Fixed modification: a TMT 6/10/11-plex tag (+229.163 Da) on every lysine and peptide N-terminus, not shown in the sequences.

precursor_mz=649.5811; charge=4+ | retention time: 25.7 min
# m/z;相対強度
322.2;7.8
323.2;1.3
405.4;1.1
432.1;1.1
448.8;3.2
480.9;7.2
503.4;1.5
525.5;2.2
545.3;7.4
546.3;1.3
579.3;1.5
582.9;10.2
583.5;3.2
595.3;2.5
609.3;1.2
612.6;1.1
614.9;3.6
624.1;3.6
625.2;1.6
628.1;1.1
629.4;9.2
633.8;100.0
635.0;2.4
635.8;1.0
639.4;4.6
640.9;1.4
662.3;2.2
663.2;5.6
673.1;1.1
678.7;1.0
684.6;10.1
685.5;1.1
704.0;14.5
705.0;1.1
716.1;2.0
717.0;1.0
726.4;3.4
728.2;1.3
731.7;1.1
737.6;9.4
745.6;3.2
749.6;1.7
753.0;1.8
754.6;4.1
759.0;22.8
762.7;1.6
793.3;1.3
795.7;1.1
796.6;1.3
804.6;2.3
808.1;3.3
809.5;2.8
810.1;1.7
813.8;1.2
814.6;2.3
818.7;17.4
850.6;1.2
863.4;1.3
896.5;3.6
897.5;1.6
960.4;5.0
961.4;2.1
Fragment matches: 322.2 (y2 +FR); 726.4 (y5 +M(ox)QE); 960.4 (y7 +PH); 480.9 (y7 2+); 595.3 (y9 2+ +TQ); 684.6 (y14 3+); 545.3 (b3 +EAD); 525.5 (b5 2+ +FK); 582.9 (b6 2+ +D); 639.4 (b7 2+ +L); 704.0 (b8 2+ +E); 754.6 (b9 2+ +T); 818.7 (b10 2+ +Q); 759.0 (b15 3+); 629.4 (y13-H2O 3+); 546.3 (b3 13C); 961.4 (y7 13C)
Sequence: EADFKDLETQPHM(ox)QEFR (99%)
Monoisotopic mass: 2594.2841 Da | Precursor error: +4.3 ppm | Matched intensity: 41% | Bonds covered: 9 of 16 | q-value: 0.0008 | Precursor neutral mass: 2594.295 Da | Stretches of unproven order: E1-D3, F4-K5, P11-H12, M13-E15, F16-R17

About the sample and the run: Sample origin: Homo sapiens. Protein in TEABC, TCEP reduction, MMTS alkylation, trypsin digestion, TMT 6-plex labelling and pooling; SCX fractionation then nano reversed-phase C18 LC-MS/MS on an Orbitrap Fusion Lumos. The protease here was trypsin. The measurements used Orbitrap Fusion Lumos as the mass spectrometer and CID for fragmentation. Expect fragment mass errors of up to 0.5 m/z.